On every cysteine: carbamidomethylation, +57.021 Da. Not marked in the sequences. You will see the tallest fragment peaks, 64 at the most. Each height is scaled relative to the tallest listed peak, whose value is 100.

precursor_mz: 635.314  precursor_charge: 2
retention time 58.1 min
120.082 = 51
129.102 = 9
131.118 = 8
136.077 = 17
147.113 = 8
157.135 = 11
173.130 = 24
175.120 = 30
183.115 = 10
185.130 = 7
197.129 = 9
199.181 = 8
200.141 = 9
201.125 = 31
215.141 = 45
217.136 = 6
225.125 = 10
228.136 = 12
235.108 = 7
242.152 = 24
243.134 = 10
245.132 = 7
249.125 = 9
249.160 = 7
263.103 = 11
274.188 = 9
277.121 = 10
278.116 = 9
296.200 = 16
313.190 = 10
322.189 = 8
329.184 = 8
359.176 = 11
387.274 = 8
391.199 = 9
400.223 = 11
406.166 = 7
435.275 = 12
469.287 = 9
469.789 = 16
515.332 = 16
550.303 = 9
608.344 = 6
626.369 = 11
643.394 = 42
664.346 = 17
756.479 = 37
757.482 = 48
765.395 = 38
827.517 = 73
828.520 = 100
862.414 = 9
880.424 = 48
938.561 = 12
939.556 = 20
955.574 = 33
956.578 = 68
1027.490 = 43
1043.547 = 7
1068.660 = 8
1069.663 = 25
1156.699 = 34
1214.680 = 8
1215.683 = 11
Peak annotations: y1 = 175.120 | y2 = 322.189 | y3 = 435.275 | y4 = 550.303 | y5 = 664.346 | y6 = 765.395 | y7 = 880.424 | y8 = 1027.490 | b2 = 243.134 | y7-H2O = 862.414 | b2-H2O = 225.125 | a2 = 215.141 | Imm-F = 120.082
Proposed peptides:
1. ELFDTNDIFR, probability 0.99
PTMs: none; Formula: C57H84N14O19; Matched intensity: 26%; Bond coverage: 8 of 9; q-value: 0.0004

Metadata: Digestion was done with trypsin. Which instrument and fragmentation? Orbitrap Fusion Lumos and HCD.